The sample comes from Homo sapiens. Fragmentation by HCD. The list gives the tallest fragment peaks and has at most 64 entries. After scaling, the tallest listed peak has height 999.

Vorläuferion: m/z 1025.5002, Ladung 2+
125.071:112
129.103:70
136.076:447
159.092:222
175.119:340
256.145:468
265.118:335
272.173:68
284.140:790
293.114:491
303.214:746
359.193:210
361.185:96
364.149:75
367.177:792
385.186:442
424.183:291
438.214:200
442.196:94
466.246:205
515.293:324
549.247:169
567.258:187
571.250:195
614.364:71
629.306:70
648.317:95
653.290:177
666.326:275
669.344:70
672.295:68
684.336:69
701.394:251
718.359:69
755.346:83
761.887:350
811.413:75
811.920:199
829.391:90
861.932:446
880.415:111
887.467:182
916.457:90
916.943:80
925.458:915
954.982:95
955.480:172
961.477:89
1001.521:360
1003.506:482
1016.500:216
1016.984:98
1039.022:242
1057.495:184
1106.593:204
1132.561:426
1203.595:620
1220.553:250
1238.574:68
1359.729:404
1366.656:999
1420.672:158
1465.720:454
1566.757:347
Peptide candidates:
1. EAPWTVYAMNWSVRPDK [confident]
Monoisotopic mass: 2048.9778 Da; Matched intensity: 56%; Backbone bonds with an ion: 12 of 16; Neutral mass: 2048.986 Da; Order not shown by the fragments: E1-A2, P3-W4, P15-K17
Matched peaks: y11 = 1366.656; y15^2 = 925.458; internal-PWT-H2O = 367.177; internal-PW = 284.140; y10 = 1203.595; internal-PW-CO = 256.145; y12 = 1465.720; imm. Y = 136.076; internal-PWT = 385.186; y9 = 1132.561; y8 = 1001.521; y13 = 1566.757; y4 = 515.293; b6-H2O = 666.326; y6 = 701.394; imm. W = 159.092; precursor-H2O^2 = 1016.500; y3 = 359.193; b5-H2O = 567.258; y7 = 887.467; precursor-NH3^2 = 1016.984; y15-H2O^2 = 916.457; b7-H2O = 829.391; y15-NH3^2 = 916.943; y5 = 614.364; y1-H2O = 129.103; b6 = 684.336; internal-PWTVYA = 718.359